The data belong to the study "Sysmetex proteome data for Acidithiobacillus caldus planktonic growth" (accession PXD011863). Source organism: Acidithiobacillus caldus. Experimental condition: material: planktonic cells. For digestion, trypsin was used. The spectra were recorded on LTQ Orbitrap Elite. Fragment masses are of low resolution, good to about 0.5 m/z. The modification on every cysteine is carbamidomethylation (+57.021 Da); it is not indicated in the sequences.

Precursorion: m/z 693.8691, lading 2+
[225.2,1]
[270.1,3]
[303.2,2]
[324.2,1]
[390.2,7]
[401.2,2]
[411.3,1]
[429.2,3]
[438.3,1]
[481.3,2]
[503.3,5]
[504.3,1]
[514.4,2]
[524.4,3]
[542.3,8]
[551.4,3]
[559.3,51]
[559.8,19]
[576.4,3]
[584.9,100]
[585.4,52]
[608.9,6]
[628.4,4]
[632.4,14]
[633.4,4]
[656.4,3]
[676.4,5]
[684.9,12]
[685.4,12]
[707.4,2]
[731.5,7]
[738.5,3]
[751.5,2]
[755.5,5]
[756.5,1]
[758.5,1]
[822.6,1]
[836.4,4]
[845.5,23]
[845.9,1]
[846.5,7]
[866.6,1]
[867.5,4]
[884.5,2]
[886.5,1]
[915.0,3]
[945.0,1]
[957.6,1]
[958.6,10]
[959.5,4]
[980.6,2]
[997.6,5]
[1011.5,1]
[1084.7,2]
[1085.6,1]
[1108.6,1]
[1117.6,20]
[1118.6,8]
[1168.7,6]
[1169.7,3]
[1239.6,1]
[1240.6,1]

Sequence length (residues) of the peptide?
Peptide length = 13 residues.

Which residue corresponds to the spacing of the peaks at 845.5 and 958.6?
Observed difference: 113.1. Matching residue: leucine or isoleucine (L/I). Residue mass: 113.1.

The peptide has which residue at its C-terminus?
Arginine, i.e. R.

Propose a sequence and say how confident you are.
MSPLLNVELSGAR
Chance of being right: 90%

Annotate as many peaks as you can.
584.9 [y11^2]; 845.5 [y8]; 632.4 [y6]; 684.9 [precursor-H2O^2]; 958.6 [y9]; 542.3 [b5]; 390.2 [y4]; 731.5 [y7]; 1168.7 [y11]; 755.5 [b7]; 503.3 [y5]; 997.6 [b9]; 633.4 [y6 isotope]; 867.5 [b8-NH3]; 959.5 [y9 isotope]; 656.4 [b6]; 738.5 [b7-NH3]; 1169.7 [y11 isotope]; 524.4 [b5-H2O]; 429.2 [b4]; 303.2 [y3]; 1084.7 [b10]; 884.5 [b8]; 756.5 [b7 isotope]; 1085.6 [b10 isotope]; 504.3 [y5 isotope]

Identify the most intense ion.
At m/z 584.9: y11^2, corresponding to the last 11 residues (PLLNVELSGAR), charge 2+.

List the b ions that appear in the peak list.
b4, b5, b6, b7, b8, b9 and b10.

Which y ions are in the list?
y3, y4, y5, y6, y7, y8, y9 and y11.

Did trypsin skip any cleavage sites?
Zero missed sites.